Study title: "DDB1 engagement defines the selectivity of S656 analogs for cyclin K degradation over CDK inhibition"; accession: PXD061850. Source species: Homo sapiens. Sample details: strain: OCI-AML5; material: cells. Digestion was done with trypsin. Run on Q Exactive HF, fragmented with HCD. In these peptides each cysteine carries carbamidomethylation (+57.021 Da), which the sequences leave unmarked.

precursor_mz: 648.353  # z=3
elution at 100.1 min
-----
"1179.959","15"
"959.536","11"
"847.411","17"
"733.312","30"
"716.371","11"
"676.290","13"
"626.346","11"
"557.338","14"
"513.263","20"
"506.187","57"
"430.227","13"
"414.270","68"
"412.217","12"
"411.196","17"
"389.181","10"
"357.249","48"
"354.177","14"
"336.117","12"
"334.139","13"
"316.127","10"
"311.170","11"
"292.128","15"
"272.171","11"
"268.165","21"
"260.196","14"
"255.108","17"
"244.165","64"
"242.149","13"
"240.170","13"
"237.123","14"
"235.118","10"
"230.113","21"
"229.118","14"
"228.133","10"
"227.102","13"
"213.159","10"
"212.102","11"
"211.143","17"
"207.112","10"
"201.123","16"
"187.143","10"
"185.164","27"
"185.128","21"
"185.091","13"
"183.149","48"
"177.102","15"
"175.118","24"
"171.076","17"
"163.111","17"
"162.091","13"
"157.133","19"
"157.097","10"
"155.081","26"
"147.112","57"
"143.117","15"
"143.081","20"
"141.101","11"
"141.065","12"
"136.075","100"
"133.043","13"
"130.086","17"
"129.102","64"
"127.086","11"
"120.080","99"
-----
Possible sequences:
#1 (+26.02)-GSYGDLGGPIITTQVTIPK, 90%
Modifications: an acetaldehyde adduct on the N-terminus | Explained intensity: 41% | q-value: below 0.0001 | From protein: Heterogeneous nuclear ribonucleoprotein K (HNRNPK, P61978) | Position in protein: 378-396 | Taxon: Homo sapiens | Order not fixed by the main ion series: G1-S2, G4-D5, L6-G7, P9-T16
What each peak is: 129.102 [y1-H2O] | 130.086 [y1-NH3] | 136.075 [Y immonium] | 143.081 [a2] | 147.112 [y1] | 171.076 [b2] | 212.102 [int GGP] | 228.133 [int LGG] | 244.165 [y2] | 268.165 [int GPI] | 316.127 [b3-H2O] | 334.139 [b3] | 336.117 [int YGD] | 357.249 [y3] | 430.227 [int TTQV] | 506.187 [b5] | 676.290 [b7] | 733.312 [b8]